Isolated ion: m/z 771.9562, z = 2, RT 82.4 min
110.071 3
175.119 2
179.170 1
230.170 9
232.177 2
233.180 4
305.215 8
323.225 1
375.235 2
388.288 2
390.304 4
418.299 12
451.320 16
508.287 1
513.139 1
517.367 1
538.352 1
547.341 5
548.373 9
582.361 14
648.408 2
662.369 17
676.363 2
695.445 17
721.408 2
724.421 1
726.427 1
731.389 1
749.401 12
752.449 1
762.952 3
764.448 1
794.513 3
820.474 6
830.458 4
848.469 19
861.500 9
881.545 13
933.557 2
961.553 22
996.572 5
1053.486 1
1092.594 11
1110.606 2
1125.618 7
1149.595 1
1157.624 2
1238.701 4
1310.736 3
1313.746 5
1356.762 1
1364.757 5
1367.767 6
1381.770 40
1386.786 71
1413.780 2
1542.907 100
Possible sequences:
#1 [+304.2071]-LEDSVLMK[+304.2071]: 99%
Chemical formula: C56[13C]14H121N11[15N]4O20S
Monoisotopic mass: 1541.8984 Da
Precursor error: -0.4 ppm
Intensity explained: 60%
Backbone bonds with an ion: 7 of 7
Taxon: Rattus norvegicus
Order not fixed by the main ion series: none
Annotated peaks:
110.071 3 ?
175.119 2 ?
179.170 1 ?
230.170 9 ?
232.177 2 ?
233.180 4 ?
305.215 8 cleaved tag
323.225 1 ?
375.235 2 ?
388.288 2 ?
390.304 4 a1
418.299 12 b1
451.320 16 y1
508.287 1 ?
513.139 1 ?
517.367 1 ?
538.352 1 ?
547.341 5 b2
548.373 9 ?
582.361 14 y2
648.408 2 ?
662.369 17 b3
676.363 2 ?
695.445 17 y3
721.408 2 a4
724.421 1 ?
726.427 1 ?
731.389 1 b4-H2O
749.401 12 b4
752.449 1 ?
762.952 3 precursor-H2O(2+)
764.448 1 ?
794.513 3 y4
820.474 6 a5
830.458 4 b5-H2O
848.469 19 b5
861.500 9 ?
881.545 13 y5
933.557 2 a6
961.553 22 b6
996.572 5 y6
1053.486 1 ?
1092.594 11 b7
1110.606 2 ?
1125.618 7 y7
1149.595 1 ?
1157.624 2 ?
1238.701 4 ?
1310.736 3 ?
1313.746 5 ?
1356.762 1 ?
1364.757 5 ?
1367.767 6 ?
1381.770 40 ?
1386.786 71 ?
1413.780 2 ?
1542.907 100 precursor

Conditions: Organism(s): Rattus norvegicus. Conditions of this sample: material: hippocampus; time: young adult (8 weeks old at start); tmt mix: ethanol gavage and water gavage rats; fraction: 3. The digestion used trypsin. Which instrument? Q Exactive HF.